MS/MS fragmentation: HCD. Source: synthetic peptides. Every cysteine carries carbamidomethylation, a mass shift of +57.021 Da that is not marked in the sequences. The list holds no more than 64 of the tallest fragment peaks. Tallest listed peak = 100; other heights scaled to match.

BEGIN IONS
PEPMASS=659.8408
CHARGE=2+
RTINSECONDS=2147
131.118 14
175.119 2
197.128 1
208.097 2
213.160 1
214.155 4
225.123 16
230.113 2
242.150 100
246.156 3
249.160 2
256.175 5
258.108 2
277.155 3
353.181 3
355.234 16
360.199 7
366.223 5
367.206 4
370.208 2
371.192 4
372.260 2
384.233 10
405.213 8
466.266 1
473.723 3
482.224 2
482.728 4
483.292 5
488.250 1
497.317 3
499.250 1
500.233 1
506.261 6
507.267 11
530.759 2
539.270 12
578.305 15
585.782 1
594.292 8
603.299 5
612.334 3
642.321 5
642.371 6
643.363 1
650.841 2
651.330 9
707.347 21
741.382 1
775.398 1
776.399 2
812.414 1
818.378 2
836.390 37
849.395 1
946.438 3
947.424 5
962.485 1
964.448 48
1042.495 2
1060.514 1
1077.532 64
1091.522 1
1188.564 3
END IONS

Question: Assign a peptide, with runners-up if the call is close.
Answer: LQIQEEAFNAR
Posterior probability: 99%

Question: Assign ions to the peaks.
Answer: 175.119 is y1 +R, 246.156 is y2 +A, 360.199 is y3 +N, 507.267 is y4 +F, 578.305 is y5 +A, 707.347 is y6 +E, 836.390 is y7 +E, 964.448 is y8 +Q, 482.728 is y8++, 1077.532 is y9 +I, 539.270 is y9++, 603.299 is y10++ +Q, 242.150 is b2 +LQ, 355.234 is b3 +I, 483.292 is b4 +Q, 612.334 is b5 +E, 741.382 is b6 +E, 812.414 is b7 +A, 818.378 is y7-H2O, 946.438 is y8-H2O, 947.424 is y8-NH3, 473.723 is y8-H2O++, 1060.514 is y9-NH3, 530.759 is y9-NH3++, 1188.564 is y10-NH3, 594.292 is y10-H2O++, 225.123 is b2-NH3, 466.266 is b4-NH3, 214.155 is a2, 650.841 is precursor-H2O++, 651.330 is precursor-NH3++, 230.113 is int. QE-CO, 258.108 is int. QE, 353.181 is int. IQE-H2O, 370.208 is int. QIQ, 371.192 is int. IQE, 499.250 is int. QIQE, 500.233 is int. IQEE

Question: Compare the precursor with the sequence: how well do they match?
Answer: The calculated m/z comes out at 659.8411, for an error of -0.5 ppm.

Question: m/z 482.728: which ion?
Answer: Ion y8++ is the peak at m/z 482.728: the last 8 residues (QEEAFNAR), charge 2+.